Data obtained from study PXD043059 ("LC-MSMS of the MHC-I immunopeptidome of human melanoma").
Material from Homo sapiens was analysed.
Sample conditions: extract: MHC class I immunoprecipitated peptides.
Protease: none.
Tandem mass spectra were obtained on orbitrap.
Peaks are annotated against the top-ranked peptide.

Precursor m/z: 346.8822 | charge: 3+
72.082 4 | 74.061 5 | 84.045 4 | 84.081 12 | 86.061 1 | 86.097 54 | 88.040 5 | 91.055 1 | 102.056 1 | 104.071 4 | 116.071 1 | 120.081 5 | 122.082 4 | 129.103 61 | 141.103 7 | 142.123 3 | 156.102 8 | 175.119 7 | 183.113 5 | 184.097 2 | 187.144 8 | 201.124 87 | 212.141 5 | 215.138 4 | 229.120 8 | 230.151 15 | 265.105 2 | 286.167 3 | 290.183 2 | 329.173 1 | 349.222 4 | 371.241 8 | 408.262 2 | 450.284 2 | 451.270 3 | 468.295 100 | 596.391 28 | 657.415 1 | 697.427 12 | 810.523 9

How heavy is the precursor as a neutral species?
1037.625 Da, found by subtracting 1.00728 from the m/z and multiplying the difference by 3.

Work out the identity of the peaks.
imm V (72.082), imm T (74.061), imm K-NH3 (84.081), imm L/I (86.097), a1 (88.040), y1 (175.119), IT-CO internal (187.144), a2 (201.124), TK-H2O internal (212.141), IT internal (215.138), b2 (229.120), TK internal (230.151), y5-NH3(2+) (290.183), y6(2+) (349.222), y3 (371.241), y4-H2O (450.284), y4-NH3 (451.270), y4 (468.295), y5 (596.391), y7 (810.523)

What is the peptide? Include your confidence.
DIITKPPVR
Certainty: high, 99%

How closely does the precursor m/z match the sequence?
The deviation from the calculated m/z of 346.8817 is +1.4 ppm.

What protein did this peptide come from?
Cytoplasmic dynein 1 light intermediate chain 1 (DYNC1LI1, Q9Y6G9), residues 351 to 359.

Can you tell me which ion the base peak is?
Peak at m/z 468.295, assigned y4: the last 4 residues (PPVR), charge 1+.

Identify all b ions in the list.
b2.